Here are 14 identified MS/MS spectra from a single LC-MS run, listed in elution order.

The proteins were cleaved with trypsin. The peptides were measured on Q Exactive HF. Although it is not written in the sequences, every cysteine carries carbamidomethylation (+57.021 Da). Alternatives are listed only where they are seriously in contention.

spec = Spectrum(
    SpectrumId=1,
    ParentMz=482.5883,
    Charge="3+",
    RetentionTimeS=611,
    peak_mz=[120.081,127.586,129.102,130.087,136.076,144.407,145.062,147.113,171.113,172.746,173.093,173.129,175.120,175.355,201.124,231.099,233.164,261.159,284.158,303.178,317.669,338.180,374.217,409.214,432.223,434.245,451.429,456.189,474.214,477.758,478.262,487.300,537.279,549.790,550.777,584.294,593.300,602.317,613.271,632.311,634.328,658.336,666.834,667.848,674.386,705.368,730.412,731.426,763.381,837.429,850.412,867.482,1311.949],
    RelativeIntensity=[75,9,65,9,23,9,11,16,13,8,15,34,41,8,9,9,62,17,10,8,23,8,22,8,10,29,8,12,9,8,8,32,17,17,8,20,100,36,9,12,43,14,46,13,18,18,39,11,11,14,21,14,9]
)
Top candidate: IFSGSSHKDLAQR (prob. 99%)
Chemical formula: C62H100N20O20 | Calculated monoisotopic mass: 1444.7423 Da | Neutral mass: 1444.743 Da
Assignments:
- y11 2+, 593.300
- F immonium, 120.081
- a2, 233.164
- y12 2+, 666.834
- y1, 175.120
- y6, 730.412
- y5, 602.317
- y4, 487.300
- y7 2+, 434.245
- y3, 374.217
- y11-H2O 2+, 584.294
- y10 2+, 549.790
- b2, 261.159
- y12-NH3 2+, 658.336
- y7, 867.482
- int(SG), 145.062
- y8 2+ isotope, 478.262
- y2, 303.178
- y8 2+, 477.758

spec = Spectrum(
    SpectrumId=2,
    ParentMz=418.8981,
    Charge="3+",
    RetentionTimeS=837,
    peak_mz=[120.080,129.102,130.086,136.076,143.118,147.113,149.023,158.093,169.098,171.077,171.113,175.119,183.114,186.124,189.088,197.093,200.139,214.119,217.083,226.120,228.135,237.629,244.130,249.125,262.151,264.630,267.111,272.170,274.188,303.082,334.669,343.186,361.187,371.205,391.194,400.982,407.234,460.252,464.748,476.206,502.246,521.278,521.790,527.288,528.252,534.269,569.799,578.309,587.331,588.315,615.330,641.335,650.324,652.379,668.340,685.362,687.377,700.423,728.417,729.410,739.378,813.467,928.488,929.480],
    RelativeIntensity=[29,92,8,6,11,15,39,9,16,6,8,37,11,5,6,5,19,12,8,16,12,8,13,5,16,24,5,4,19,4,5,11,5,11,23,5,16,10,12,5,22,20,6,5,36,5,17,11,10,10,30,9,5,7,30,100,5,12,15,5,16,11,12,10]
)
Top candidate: VNLDKPQGEVR (prob. 99%)
Chemical formula: C53H91N17O18 | Calculated monoisotopic mass: 1253.6728 Da | Neutral mass: 1253.672 Da
Assignments:
- y6, 685.362
- y1, 175.119
- y6-NH3, 668.340
- y2, 274.188
- y10-NH3 2+, 569.799
- y7 2+, 407.234
- b2, 214.119
- y8, 928.488
- y8 2+, 464.748
- y6 2+, 343.186
- y7, 813.467
- y10 2+, 578.309
- y4, 460.252
- y5, 588.315
- y1-NH3, 158.093
- a2, 186.124
- b2-NH3, 197.093
- y6-NH3 2+, 334.669
Looks chimeric with: VRDMIIHESR/3 at m/z 419.22, with y2 262.151, b3 371.205, y3 391.194, b4 502.246, y4 528.252, b5 615.330, y5 641.335, b6 728.417

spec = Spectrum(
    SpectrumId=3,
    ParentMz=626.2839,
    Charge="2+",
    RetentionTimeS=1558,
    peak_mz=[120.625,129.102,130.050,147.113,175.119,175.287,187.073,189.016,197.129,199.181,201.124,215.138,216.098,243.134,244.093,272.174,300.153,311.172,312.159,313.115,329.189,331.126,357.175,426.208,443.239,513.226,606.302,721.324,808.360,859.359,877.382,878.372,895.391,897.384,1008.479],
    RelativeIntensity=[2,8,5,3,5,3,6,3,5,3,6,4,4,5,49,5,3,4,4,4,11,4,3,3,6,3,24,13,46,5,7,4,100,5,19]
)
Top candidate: GGELSSDYNGPR (prob. 99%)
Chemical formula: C51H78N16O21 | Calculated monoisotopic mass: 1250.5527 Da | Neutral mass: 1250.553 Da
Assignments:
- y8, 895.391
- b3, 244.093
- y7, 808.360
- y5, 606.302
- y9, 1008.479
- y6, 721.324
- y3, 329.189
- y8-H2O, 877.382
- y4, 443.239
- int(LS), 201.124
- int(GE), 187.073
- int(EL), 243.134
- y2, 272.174
- y1, 175.119
- a3, 216.098
- y8-NH3, 878.372
- int(EL-CO), 215.138
- b4, 357.175
- y4-NH3, 426.208
- int(GEL), 300.153
- b6-H2O, 513.226

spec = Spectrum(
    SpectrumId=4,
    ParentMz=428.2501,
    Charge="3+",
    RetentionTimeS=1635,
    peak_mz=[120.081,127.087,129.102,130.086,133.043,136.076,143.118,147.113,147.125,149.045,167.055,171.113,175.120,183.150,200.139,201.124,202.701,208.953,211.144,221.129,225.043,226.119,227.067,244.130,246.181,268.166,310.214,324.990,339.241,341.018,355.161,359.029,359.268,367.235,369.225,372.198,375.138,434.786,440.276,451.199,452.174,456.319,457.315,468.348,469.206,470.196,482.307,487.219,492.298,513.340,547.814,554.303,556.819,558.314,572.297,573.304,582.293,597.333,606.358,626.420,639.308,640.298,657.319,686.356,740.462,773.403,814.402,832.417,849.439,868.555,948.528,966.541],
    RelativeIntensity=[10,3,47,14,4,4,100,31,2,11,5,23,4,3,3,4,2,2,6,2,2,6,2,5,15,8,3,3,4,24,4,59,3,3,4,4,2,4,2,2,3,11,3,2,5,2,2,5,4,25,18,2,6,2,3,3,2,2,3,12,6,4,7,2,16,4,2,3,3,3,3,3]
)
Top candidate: AVEDKNLGPLVK (prob. 99%)
Chemical formula: C57H99N15O18 | Calculated monoisotopic mass: 1281.7293 Da | Neutral mass: 1281.728 Da
Assignments:
- a2, 143.118
- y1-H2O, 129.102
- y1, 147.113
- y5, 513.340
- b2, 171.113
- y10-H2O 2+, 547.814
- y7, 740.462
- y2, 246.181
- y1-NH3, 130.086
- y6, 626.420
- y4, 456.319
- int(LGP), 268.166
- b6, 657.319
- y10 2+, 556.819
- int(PL), 211.144
- b6-H2O, 639.308
- int(DK), 244.130
- y8 2+, 434.786
- y9 2+, 492.298
- b6-NH3, 640.298
- int(GPLV), 367.235
- y8, 868.555
- int(PL-CO), 183.150
- y3, 359.268
- int(PLV), 310.214
- y11 2+, 606.358

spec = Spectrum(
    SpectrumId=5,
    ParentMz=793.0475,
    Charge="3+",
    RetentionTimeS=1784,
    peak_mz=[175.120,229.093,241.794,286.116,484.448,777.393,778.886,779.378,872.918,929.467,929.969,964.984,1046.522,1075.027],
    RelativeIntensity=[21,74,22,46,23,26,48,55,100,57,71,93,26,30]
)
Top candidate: NNGYAISTPTHEQYRGDGVAAR (prob. 90%)
Chemical formula: C100H153N33O35 | Calculated monoisotopic mass: 2376.1207 Da | Neutral mass: 2376.121 Da
Assignments:
- y16 2+, 872.918
- y18 2+, 964.984
- b2, 229.093
- y17 2+ isotope, 929.969
- y17 2+, 929.467
- y14 2+, 778.886
- b3, 286.116
- y20 2+, 1075.027
- y19 2+, 1046.522
- y1, 175.120

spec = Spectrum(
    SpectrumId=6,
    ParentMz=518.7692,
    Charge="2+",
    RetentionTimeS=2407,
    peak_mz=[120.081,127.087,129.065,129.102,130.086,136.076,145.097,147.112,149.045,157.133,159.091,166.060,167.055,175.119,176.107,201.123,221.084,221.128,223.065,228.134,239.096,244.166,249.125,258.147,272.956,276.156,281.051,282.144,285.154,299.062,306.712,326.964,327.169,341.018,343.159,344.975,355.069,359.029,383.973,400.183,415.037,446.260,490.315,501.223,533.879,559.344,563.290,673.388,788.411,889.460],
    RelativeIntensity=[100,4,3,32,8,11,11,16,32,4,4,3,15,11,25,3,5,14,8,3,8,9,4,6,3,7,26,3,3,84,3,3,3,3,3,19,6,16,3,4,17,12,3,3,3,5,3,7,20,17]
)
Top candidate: FTDNIGIEK (prob. 99%)
Chemical formula: C46H73N11O16 | Calculated monoisotopic mass: 1035.5237 Da | Neutral mass: 1035.524 Da
Assignments:
- F immonium, 120.081
- y1-H2O, 129.102
- y7, 788.411
- y8, 889.460
- y1, 147.112
- a2, 221.128
- y4, 446.260
- y1-NH3, 130.086
- y2, 276.156
- y6, 673.388
- y2-H2O, 258.147
- y5, 559.344
- b2, 249.125
- int(DNIG), 400.183
- int(DNI), 343.159
- int(NIG), 285.154

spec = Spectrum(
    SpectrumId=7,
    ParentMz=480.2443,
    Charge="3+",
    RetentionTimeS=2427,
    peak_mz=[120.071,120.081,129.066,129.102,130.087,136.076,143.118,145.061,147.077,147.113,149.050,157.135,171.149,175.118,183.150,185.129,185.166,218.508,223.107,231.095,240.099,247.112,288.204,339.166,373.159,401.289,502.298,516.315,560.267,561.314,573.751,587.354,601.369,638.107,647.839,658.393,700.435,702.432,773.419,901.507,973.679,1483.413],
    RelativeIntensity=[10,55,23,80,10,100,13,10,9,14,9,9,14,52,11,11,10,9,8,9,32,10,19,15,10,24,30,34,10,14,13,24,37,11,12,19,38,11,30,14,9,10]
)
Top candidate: GSYTEKDAADLIR (prob. 99%)
Chemical formula: C61H99N17O23 | Calculated monoisotopic mass: 1437.7100 Da | Neutral mass: 1437.711 Da
Assignments:
- Y immonium, 136.076
- y1, 175.118
- y4, 516.315
- y7, 773.419
- y3, 401.289
- y5, 587.354
- y2, 288.204
- y6, 658.393
- y8, 901.507
- y11 2+, 647.839
- b2, 145.061

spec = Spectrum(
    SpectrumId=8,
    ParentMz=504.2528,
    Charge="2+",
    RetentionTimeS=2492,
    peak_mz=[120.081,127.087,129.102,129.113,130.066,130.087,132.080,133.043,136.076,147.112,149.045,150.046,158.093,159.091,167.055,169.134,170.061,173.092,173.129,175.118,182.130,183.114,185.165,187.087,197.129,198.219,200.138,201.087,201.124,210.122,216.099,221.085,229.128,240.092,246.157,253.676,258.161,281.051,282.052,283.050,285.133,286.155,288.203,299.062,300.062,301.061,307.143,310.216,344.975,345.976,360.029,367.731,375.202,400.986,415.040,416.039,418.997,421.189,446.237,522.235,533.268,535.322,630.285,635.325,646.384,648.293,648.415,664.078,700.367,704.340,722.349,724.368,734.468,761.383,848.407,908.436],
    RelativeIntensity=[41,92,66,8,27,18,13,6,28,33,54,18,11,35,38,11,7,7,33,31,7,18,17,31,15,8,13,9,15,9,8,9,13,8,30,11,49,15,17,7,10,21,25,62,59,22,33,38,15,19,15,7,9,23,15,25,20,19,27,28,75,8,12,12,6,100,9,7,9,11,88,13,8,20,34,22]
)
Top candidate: VWSLTNCK (prob. 99%)
Chemical formula: C44H70N12O13S | Calculated monoisotopic mass: 1006.4906 Da | Neutral mass: 1006.491 Da
Assignments:
- y6, 722.349
- y1-H2O, 129.102
- a2, 258.161
- W immonium, 159.091
- y1, 147.112
- y2, 307.143
- y4, 522.235
- y7, 908.436
- b2, 286.155
- y3, 421.189
- y1-NH3, 130.087
- y5, 635.325
- y6-H2O, 704.340
- C(cam) immonium, 133.043

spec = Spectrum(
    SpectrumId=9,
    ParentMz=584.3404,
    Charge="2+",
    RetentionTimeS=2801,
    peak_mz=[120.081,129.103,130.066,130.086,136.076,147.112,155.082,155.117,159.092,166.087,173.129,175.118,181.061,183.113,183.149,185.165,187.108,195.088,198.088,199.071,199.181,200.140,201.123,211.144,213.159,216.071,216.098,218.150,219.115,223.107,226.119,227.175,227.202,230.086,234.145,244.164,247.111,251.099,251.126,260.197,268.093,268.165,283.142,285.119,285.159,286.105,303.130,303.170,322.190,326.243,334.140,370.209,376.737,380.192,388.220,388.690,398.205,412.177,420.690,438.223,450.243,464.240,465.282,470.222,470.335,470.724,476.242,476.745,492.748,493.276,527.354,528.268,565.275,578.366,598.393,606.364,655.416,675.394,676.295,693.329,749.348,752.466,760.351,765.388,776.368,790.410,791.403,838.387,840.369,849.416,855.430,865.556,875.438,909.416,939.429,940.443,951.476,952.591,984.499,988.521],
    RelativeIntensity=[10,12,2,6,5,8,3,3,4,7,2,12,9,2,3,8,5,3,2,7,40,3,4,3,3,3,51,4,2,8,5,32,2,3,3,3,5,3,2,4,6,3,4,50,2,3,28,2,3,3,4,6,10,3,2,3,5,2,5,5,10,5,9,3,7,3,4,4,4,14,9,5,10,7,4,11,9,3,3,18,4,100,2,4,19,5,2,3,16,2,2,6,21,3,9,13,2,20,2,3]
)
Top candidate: SQSLPGAGPIIK (prob. 99%)
Chemical formula: C52H90N14O16 | Calculated monoisotopic mass: 1166.6659 Da | Neutral mass: 1166.666 Da
Assignments:
- y8, 752.466
- b2, 216.098
- b3-H2O, 285.119
- b3, 303.130
- y10, 952.591
- int(PGAGPI), 493.276
- y1-H2O, 129.103
- y8 2+, 376.737
- y5, 527.354
- y7, 655.416
- y1, 147.112
- b2-NH3, 199.071
- y4, 470.335
- y1-NH3, 130.086
- y9, 865.556
- int(PGA), 226.119
- b4-H2O, 398.205
- y6, 598.393
- y2, 260.197
- int(PGAG), 283.142
- int(PGAGP), 380.192
- b3-NH3, 286.105
- int(LPG), 268.165
- b2-H2O, 198.088

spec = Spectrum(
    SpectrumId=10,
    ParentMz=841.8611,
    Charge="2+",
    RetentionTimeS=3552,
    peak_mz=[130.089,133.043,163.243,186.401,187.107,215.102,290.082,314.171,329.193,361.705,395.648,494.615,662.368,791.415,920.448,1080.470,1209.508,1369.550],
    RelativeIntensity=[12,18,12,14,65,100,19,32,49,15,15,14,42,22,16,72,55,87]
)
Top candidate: DVVCECEEGYLGPR (prob. 99%)
Chemical formula: C69H107N19O26S2 | Calculated monoisotopic mass: 1681.7076 Da | Neutral mass: 1681.708 Da
Assignments:
- b2, 215.102
- y11, 1369.550
- y9, 1080.470
- a2, 187.107
- y10, 1209.508
- y3, 329.193
- y6, 662.368
- b3, 314.171
- y7, 791.415
- int(CE), 290.082
- C(cam) immonium, 133.043
- y8, 920.448

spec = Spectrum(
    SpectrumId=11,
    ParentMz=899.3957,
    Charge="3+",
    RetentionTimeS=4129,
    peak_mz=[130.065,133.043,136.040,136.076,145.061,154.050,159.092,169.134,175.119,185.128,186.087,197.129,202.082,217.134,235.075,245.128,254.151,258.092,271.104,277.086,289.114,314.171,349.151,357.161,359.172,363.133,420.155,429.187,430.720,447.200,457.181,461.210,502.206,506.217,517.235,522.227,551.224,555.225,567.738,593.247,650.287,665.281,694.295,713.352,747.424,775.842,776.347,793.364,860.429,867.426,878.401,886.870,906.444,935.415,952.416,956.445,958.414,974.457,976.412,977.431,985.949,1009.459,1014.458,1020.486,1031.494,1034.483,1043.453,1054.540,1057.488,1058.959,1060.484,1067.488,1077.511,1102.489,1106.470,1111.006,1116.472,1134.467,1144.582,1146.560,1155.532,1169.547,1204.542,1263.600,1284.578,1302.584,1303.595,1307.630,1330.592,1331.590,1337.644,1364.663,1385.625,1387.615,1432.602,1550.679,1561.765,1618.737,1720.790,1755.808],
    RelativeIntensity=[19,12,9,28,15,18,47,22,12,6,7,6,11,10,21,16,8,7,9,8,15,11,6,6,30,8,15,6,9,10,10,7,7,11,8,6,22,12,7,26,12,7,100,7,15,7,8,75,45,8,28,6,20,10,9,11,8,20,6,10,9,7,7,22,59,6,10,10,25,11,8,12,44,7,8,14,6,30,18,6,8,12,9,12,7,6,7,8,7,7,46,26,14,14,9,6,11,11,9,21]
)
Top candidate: SM[+15.9949]QGYPFNPCLTEAQYKEMEEK (prob. 99%)
Chemical formula: C116H174N28O40S3 | Calculated monoisotopic mass: 2695.1604 Da | Neutral mass: 2695.165 Da
Assignments:
- b10-CH4SO, 1134.467
- Y immonium, 136.076
- y14 2+, 878.401
- y17 2+, 1057.488
- y14, 1755.808
- b2, 235.075
- b4, 420.155
- y11, 1385.625
- C(cam) immonium, 133.043
- y7, 956.445
- y15 2+, 935.415
- y9, 1155.532
- y6-NH3, 776.347
- b3, 363.133
- y10, 1284.578
- y5, 665.281

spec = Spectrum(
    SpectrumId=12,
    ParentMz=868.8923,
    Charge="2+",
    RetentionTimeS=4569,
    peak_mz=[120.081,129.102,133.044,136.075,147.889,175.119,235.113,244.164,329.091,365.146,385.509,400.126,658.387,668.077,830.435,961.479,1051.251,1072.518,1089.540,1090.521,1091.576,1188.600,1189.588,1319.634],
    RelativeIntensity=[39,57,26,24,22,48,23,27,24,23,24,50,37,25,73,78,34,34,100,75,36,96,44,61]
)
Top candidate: EGCAMVQMGDALAVER (prob. 90%)
Chemical formula: C69H117N21O25S3 | Calculated monoisotopic mass: 1735.7692 Da | Neutral mass: 1735.770 Da
Assignments:
- y10, 1089.540
- y11, 1188.600
- y9, 961.479
- y8, 830.435
- y12, 1319.634
- b4-H2O, 400.126
- y1, 175.119
- y6, 658.387
- y10-NH3, 1072.518
- C(cam) immonium, 133.044
- b3-H2O, 329.091

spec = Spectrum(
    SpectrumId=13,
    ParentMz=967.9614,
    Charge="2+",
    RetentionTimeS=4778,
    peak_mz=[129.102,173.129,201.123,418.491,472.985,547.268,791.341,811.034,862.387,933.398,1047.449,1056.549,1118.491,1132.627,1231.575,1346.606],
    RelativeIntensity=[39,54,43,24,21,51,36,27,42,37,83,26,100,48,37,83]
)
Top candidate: STLSSLDLANAADEGPMSR (prob. 90%)
Chemical formula: C78H131N23O32S | Calculated monoisotopic mass: 1933.9051 Da | Neutral mass: 1933.908 Da
Assignments:
- y11, 1118.491
- y10, 1047.449
- y13, 1346.606
- int(LS-CO), 173.129
- y5, 547.268
- int(LS), 201.123
- y8, 862.387
- y12, 1231.575
- y9, 933.398
- y7, 791.341

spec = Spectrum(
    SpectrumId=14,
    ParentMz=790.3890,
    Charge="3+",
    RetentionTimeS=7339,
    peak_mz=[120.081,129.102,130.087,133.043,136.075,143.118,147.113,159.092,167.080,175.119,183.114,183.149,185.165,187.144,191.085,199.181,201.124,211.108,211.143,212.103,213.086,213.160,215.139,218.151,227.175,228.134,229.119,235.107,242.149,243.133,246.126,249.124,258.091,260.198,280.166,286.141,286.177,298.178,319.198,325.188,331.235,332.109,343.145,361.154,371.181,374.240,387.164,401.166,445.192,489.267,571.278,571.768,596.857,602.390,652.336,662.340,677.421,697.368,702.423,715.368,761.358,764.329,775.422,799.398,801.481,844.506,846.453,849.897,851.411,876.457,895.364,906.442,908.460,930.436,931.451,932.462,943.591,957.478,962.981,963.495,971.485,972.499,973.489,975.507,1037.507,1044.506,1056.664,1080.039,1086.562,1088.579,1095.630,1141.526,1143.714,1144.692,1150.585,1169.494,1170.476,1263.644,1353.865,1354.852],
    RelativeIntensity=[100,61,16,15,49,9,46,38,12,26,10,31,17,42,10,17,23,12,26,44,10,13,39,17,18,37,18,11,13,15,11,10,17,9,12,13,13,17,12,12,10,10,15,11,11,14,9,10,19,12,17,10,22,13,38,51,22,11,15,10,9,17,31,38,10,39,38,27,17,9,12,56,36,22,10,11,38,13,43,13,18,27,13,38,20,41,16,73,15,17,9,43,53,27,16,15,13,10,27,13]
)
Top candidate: QLLCSLLGDLDPNMFYDNLK (prob. 99%)
Chemical formula: C105H165N25O33S2 | Calculated monoisotopic mass: 2368.1443 Da | Neutral mass: 2368.145 Da
Assignments:
- F immonium, 120.081
- y1-H2O, 129.102
- Y immonium, 136.075
- y1, 147.113
- y9, 1141.526
- y6, 799.398
- y5, 652.336
- y7, 930.436
- y9 2+, 571.278
- y1-NH3, 130.087
- C(cam) immonium, 133.043
- y3, 374.240
- b2, 242.149
- y4, 489.267
- b6-H2O, 697.368
- b6, 715.368
- y2, 260.198